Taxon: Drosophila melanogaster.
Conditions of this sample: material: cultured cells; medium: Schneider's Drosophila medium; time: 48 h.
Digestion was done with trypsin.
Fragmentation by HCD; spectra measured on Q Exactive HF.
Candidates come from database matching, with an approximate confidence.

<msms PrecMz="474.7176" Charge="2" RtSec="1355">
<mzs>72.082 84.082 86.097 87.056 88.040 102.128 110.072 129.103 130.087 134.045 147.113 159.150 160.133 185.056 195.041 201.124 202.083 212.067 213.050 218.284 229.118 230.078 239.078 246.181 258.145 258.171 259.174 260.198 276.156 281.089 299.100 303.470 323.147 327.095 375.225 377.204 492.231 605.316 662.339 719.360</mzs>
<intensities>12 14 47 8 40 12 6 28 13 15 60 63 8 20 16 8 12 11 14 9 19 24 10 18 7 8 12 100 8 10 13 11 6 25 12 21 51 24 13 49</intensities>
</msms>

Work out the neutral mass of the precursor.
947.421 Da, the result of (m/z minus 1.00728) times 2.

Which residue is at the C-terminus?
K = lysine.

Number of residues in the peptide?
The peptide is 9 residues long.

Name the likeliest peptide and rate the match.
- DNGGIDTEK	99%

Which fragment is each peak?
immonium K-NH3 84.082
immonium L/I 86.097
immonium N 87.056
a1 88.040
y1-H2O 129.103
y1-NH3 130.087
y1 147.113
int(ID-CO) 201.124
a2 202.083
b2-H2O 212.067
b2-NH3 213.050
int(ID) 229.118
b2 230.078
y2-H2O 258.145
y2 276.156
b4-NH3 327.095
y3 377.204
y4 492.231
y5 605.316
y6 662.339
y7 719.360

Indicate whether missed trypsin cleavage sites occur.
There are none.